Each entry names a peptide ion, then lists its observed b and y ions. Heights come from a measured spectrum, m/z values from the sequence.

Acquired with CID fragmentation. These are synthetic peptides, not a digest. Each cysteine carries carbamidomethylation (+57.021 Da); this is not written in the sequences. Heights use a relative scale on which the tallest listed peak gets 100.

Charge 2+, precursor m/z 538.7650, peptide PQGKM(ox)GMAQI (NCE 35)
226.119 (35) "b2";
260.160 (15) "y2";
283.140 (4) "b3";
331.198 (9) "y3";
373.670 (2) "b7^2";
409.188 (9) "b8^2";
411.235 (13) "b4";
426.209 (31) "y8^2";
462.238 (6) "y4";
473.218 (100) "b9^2";
490.239 (30) "y9^2";
519.260 (6) "y5";
558.270 (4) "b5";
615.292 (7) "b6";
666.295 (6) "y6";
746.332 (22) "b7";
794.390 (6) "y7";
817.370 (28) "b8";
851.411 (69) "y8";
945.428 (4) "b9";
979.470 (6) "y9"

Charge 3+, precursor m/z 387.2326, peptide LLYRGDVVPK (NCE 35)
227.175 (9) "b2";
244.166 (2) "y2";
467.261 (100) "y8^2";
523.803 (16) "y9^2"

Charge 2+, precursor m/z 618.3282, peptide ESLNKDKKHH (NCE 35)
293.136 (13) "y2";
330.166 (7) "b3";
421.231 (7) "y3";
444.209 (3) "b4";
510.291 (13) "y8^2";
540.793 (60) "b9^2";
549.326 (100) "y4";
553.807 (37) "y9^2";
572.304 (7) "b5";
664.353 (13) "y5";
687.331 (23) "b6";
792.448 (10) "y6";
815.426 (13) "b7";
943.521 (43) "b8";
1019.574 (3) "y8";
1080.580 (17) "b9"

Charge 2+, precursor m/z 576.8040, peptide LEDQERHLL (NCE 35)
243.134 (9) "b2";
245.186 (9) "y2";
334.198 (9) "y5^2";
358.161 (6) "b3";
382.245 (3) "y3";
398.227 (9) "y6^2";
454.715 (41) "b7^2";
455.741 (32) "y7^2";
511.257 (100) "b8^2";
520.262 (53) "y8^2";
538.346 (9) "y4";
615.262 (3) "b5";
667.389 (6) "y5";
771.363 (9) "b6";
795.447 (9) "y6";
908.422 (24) "b7";
910.474 (12) "y7"

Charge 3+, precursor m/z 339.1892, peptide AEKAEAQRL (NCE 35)
132.102 (4) "y1";
201.087 (21) "b2";
208.634 (2) "y3^2";
244.153 (18) "y4^2";
265.134 (8) "b5^2";
288.203 (10) "y2";
300.653 (30) "b6^2";
308.674 (4) "y5^2";
329.182 (18) "b3";
364.682 (2) "b7^2";
400.219 (8) "b4";
408.240 (100) "y7^2";
416.262 (26) "y3";
442.733 (13) "b8^2";
472.762 (42) "y8^2";
487.299 (11) "y4";
529.262 (6) "b5";
600.299 (3) "b6"

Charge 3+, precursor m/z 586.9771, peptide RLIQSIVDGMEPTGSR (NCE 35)
175.119 (2) "y1";
259.140 (10) "y5^2";
262.151 (2) "y2";
299.687 (2) "b5^2";
319.172 (3) "y3";
323.661 (3) "y6^2";
356.229 (11) "b6^2";
383.277 (3) "b3";
389.182 (4) "y7^2";
405.763 (15) "b7^2";
417.692 (12) "y8^2";
420.220 (5) "y4";
463.277 (7) "b8^2";
475.206 (11) "y9^2";
491.788 (10) "b9^2";
511.335 (14) "b4";
517.273 (83) "y5";
524.740 (13) "y10^2";
557.308 (35) "b10^2";
581.282 (10) "y11^2";
598.367 (4) "b5";
621.829 (100) "b11^2";
624.798 (3) "y12^2";
646.315 (27) "y6";
670.356 (5) "b12^2";
688.827 (2) "y13^2";
711.451 (15) "b6";
720.879 (7) "b13^2";
745.369 (4) "y14^2";
749.390 (4) "b14^2";
777.356 (8) "y7";
792.906 (8) "b15^2";
801.911 (3) "y15^2";
810.520 (11) "b7";
834.377 (9) "y8";
925.547 (4) "b8";
949.404 (10) "y9";
982.568 (11) "b9";
1048.473 (4) "y10";
1113.609 (3) "b10";
1242.651 (4) "b11"

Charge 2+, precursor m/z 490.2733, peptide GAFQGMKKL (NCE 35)
260.197 (32) "y2";
276.134 (58) "b3";
288.681 (5) "y5^2";
352.710 (16) "y6^2";
360.679 (34) "b7^2";
388.292 (34) "y3";
404.193 (14) "b4";
424.726 (26) "b8^2";
426.244 (100) "y7^2";
461.214 (10) "b5";
461.763 (34) "y8^2";
519.332 (11) "y4";
576.354 (90) "y5";
592.255 (30) "b6";
704.412 (21) "y6";
720.350 (27) "b7";
848.445 (22) "b8";
851.481 (16) "y7"

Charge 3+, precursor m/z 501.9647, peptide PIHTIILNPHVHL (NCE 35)
211.144 (38) "b2";
225.129 (1) "b4^2";
253.148 (9) "y4^2";
269.161 (12) "y2";
281.671 (4) "b5^2";
301.674 (47) "y5^2";
338.213 (13) "b6^2";
348.203 (18) "b3";
358.696 (12) "y6^2";
368.229 (17) "y3";
394.755 (29) "b7^2";
415.238 (22) "y7^2";
449.251 (22) "b4";
451.777 (33) "b8^2";
471.780 (37) "y8^2";
505.288 (5) "y4";
528.322 (13) "y9^2";
562.335 (23) "b5";
568.832 (6) "b10^2";
578.846 (28) "y10^2";
602.341 (100) "y5";
618.367 (13) "b11^2";
647.375 (95) "y11^2";
675.419 (38) "b6";
686.896 (51) "b12^2";
703.917 (12) "y12^2";
716.384 (37) "y6";
788.503 (18) "b7";
829.468 (14) "y7";
902.546 (14) "b8";
942.552 (8) "y8";
1055.636 (4) "y9";
1156.684 (1) "y10"

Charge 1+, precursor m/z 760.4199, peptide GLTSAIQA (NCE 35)
272.160 (3) "b3";
331.198 (8) "y3";
402.235 (3) "y4";
430.230 (26) "b5";
489.267 (5) "y5";
543.314 (100) "b6";
590.314 (8) "y6";
671.372 (61) "b7"